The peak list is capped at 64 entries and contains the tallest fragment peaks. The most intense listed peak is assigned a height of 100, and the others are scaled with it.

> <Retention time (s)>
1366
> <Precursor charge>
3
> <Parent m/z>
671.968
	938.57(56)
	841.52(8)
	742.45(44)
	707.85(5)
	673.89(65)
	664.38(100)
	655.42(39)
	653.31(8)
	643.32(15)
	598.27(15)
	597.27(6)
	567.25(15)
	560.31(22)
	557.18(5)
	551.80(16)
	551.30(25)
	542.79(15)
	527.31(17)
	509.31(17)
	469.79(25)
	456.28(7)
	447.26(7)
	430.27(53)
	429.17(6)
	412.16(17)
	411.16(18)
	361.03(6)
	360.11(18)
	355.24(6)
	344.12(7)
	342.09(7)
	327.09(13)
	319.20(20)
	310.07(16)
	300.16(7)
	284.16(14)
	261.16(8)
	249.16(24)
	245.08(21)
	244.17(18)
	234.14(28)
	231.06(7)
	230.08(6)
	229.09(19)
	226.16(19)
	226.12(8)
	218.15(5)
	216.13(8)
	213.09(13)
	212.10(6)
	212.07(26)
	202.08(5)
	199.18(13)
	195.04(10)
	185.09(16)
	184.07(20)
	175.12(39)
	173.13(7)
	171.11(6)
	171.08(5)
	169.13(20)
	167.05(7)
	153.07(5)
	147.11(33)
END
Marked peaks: y1 +K 147.11; y2 +S 234.14; y4 +PV 430.27; y6 +PK 655.42; y7 +S 742.45; y8 +V 841.52; y9 +P 938.57; y9++ 469.79; b2 +NN 229.09; b3 +D 344.12; y2-H2O 216.13; b2-NH3 212.07; b3-NH3 327.09; internal-PVS 284.16; internal-EDD-H2O 342.09; internal-EDD 360.11; internal-PVSPK 509.31
Interpretation: NNDEEDDEDPVSPKPVSK (very high)
Chemical formula: C82H128N22O37 | Share of listed intensity explained: 36% | Bonds covered: 9 of 17 | Taxon: Saccharomyces cerevisiae | Order not fixed by the main ion series: E4-D9, P13-K14, P15-V16

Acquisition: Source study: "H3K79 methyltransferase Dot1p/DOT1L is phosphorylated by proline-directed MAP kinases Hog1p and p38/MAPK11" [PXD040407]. Species: Saccharomyces cerevisiae. The enzyme used for digestion was trypsin. Instrument used: Q Exactive HF.